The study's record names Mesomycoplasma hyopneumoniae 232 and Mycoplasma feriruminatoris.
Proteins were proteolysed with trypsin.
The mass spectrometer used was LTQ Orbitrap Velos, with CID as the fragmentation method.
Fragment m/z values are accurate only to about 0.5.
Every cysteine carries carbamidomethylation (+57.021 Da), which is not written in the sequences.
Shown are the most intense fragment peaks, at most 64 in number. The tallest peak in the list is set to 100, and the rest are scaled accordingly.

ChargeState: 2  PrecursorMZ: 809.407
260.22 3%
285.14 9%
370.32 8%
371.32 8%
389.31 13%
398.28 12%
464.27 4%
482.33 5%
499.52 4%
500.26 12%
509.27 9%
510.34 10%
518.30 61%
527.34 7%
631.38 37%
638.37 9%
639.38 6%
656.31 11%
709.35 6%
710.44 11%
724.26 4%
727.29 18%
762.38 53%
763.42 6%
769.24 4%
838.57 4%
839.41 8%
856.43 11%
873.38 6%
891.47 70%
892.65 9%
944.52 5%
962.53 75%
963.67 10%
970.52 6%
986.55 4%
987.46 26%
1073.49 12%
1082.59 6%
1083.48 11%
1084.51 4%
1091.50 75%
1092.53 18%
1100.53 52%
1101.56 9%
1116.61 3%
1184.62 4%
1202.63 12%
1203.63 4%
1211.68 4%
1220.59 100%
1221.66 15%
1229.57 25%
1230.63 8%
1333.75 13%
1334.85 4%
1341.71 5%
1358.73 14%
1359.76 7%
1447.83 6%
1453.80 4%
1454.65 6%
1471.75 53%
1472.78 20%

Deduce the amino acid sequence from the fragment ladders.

Charge 2+ and m/z 809.407 put the neutral mass of the precursor at 1616.799 Da.

Here is the y series, read from the C-terminus and starting from water plus a proton (19.018):
y2 260.22: +241.20 = tentatively K/Q + L/I, order unknown
y3 389.31: +129.09 = E
y4 518.30: +128.99 = E
y5 631.38: +113.08 = L/I
y6 762.38: +131.00 = M
y7 891.47: +129.09 = E
y8 962.53: +71.06 = A
y9 1091.50: +128.97 = E
y10 1220.59: +129.09 = E
y11 1333.75: +113.16 = L/I
y12 1447.83: +114.08 = N
MH+ exceeds the last y ion by 169.98, corresponding to tentatively A + V, or G + L/I, order unknown

b series, read from the N-terminus, beginning at a proton (1.007):
b(n) 285.14: +284.13 = tentatively F + H, or H + M(+15.99), or K/Q + R, order unknown
b(n) 398.28: +113.14 = L/I
b(n) 527.34: +129.06 = E
b(n) 656.31: +128.97 = E
b(n) 727.29: +70.98 = A
b(n) 856.43: +129.14 = E
b(n) 987.46: +131.03 = M
b(n) 1100.53: +113.07 = L/I
b(n) 1229.57: +129.04 = E
b(n) 1358.73: +129.16 = E
b(n) 1471.75: +113.02 = L/I
From the end of the b ladder to the whole peptide (MH+, less water): 128.05 = K/Q

That gives <gap 169.98>NLEEAEMLEEL(K/Q); these steps do not settle the rest. Read L as L or I.

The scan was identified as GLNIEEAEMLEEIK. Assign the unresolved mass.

169.98 Da is GL, whose residues add up to 170.106.
The whole peptide comes to 1616.797 Da, against 1616.799 measured.

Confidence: confident
Peak labels: 260.22 = y2, 285.14 = b3, 370.32 = a4, 371.32 = y3-H2O, 389.31 = y3, 398.28 = b4, 500.26 = y4-H2O, 509.27 = b5-H2O, 510.34 = b5-NH3, 518.30 = y4, 527.34 = b5, 631.38 = y5, 638.37 = b6-H2O, 656.31 = b6, 709.35 = b7-H2O, 710.44 = b7-NH3, 727.29 = b7, 762.38 = y6, 763.42 = y6 13C, 839.41 = b8-NH3, 856.43 = b8, 873.38 = y7-H2O, 891.47 = y7, 892.65 = y7 13C, 944.52 = y8-H2O, 962.53 = y8, 963.67 = y8 13C, 970.52 = b9-NH3, 987.46 = b9, 1073.49 = y9-H2O, 1082.59 = b10-H2O, 1083.48 = b10-NH3, 1084.51 = b10-NH3 13C, 1091.50 = y9, 1092.53 = y9 13C, 1100.53 = b10, 1101.56 = b10 13C, 1202.63 = y10-H2O, 1211.68 = b11-H2O, 1220.59 = y10, 1221.66 = y10 13C, 1229.57 = b11, 1230.63 = b11 13C, 1333.75 = y11, 1334.85 = y11 13C, 1341.71 = b12-NH3, 1358.73 = b12, 1359.76 = b12 13C, 1447.83 = y12, 1453.80 = b13-H2O, 1454.65 = b13-NH3, 1471.75 = b13, 1472.78 = b13 13C